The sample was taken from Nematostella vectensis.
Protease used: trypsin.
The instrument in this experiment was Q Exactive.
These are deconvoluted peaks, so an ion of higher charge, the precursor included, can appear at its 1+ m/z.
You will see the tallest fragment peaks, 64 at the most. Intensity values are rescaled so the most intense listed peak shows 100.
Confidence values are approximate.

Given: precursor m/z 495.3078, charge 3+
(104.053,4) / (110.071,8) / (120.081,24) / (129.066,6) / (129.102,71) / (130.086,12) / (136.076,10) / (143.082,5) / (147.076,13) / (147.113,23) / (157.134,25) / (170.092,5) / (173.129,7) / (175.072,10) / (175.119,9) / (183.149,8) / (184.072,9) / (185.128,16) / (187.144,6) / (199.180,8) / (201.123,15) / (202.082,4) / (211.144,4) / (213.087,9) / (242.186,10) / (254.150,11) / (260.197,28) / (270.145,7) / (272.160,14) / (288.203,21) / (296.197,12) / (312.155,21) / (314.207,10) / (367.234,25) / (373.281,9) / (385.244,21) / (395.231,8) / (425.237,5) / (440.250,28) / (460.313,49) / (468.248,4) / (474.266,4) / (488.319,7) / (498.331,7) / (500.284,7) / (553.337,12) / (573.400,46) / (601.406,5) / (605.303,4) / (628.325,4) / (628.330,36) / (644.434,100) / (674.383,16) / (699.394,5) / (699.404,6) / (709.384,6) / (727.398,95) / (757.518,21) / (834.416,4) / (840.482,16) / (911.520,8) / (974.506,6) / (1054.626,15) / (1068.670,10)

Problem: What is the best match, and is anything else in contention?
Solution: SSIKPDVLAISLIK [99%]

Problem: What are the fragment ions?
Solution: [(129.102, "y1-H2O"), (130.086, "y1-NH3"), (147.076, "a2"), (147.113, "y1"), (157.134, "internal-LA-CO"), (173.129, "internal-SI-CO"), (175.072, "b2"), (185.128, "internal-LA"), (187.144, "y3^2"), (201.123, "internal-SI"), (213.087, "internal-PD"), (242.186, "y2-H2O"), (254.150, "internal-AIS-H2O"), (260.197, "y2"), (270.145, "b3-H2O"), (272.160, "internal-AIS"), (312.155, "internal-PDV"), (314.207, "y6-NH3^2"), (373.281, "y3"), (385.244, "internal-LAIS"), (425.237, "internal-PDVL"), (440.250, "internal-KPDV"), (460.313, "y4"), (573.400, "y5"), (628.330, "b6"), (644.434, "y6"), (699.404, "a7"), (709.384, "b7-H2O"), (727.398, "b7"), (757.518, "y7"), (840.482, "b8"), (911.520, "b9"), (1068.670, "y10")]

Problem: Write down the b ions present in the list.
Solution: b2, b6, b7, b8 and b9.

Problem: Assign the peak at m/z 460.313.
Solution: Peak at m/z 460.313, assigned y4: the last 4 residues (SLIK), charge 1+.

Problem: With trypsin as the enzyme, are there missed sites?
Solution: It has none.